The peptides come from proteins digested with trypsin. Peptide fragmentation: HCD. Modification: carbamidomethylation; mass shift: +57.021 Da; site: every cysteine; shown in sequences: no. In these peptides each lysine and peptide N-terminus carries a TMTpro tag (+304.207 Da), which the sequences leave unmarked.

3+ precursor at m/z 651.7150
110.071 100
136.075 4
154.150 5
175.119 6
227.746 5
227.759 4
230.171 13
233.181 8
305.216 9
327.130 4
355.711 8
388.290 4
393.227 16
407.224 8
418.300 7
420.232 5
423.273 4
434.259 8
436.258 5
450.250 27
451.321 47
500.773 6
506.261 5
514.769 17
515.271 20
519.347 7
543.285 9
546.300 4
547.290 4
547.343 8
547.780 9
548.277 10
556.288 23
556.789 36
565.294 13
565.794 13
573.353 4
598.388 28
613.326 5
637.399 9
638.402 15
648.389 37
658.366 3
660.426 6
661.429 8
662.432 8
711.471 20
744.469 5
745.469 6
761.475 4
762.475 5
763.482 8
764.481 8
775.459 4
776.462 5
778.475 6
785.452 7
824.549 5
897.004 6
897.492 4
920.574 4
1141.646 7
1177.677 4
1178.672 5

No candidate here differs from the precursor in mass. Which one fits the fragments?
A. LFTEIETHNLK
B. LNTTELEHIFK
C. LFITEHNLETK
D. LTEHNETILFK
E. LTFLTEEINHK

LTEHNETILFK, listed as D.

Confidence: 99%
Labelled peaks: imm H at 110.071; intact tag at 305.216; b4++ at 393.227; b1 at 418.300; b5++ at 450.250; y1 at 451.321; b6-NH3++ at 506.261; b6++ at 514.769; b6++ iso1 at 515.271; b2 at 519.347; b7-H2O++ at 556.288; b7++ at 565.294; b7++ iso1 at 565.794; y2 at 598.388; b8-NH3++ at 613.326; b3 at 648.389; y3 at 711.471; b4 at 785.452; y4 at 824.549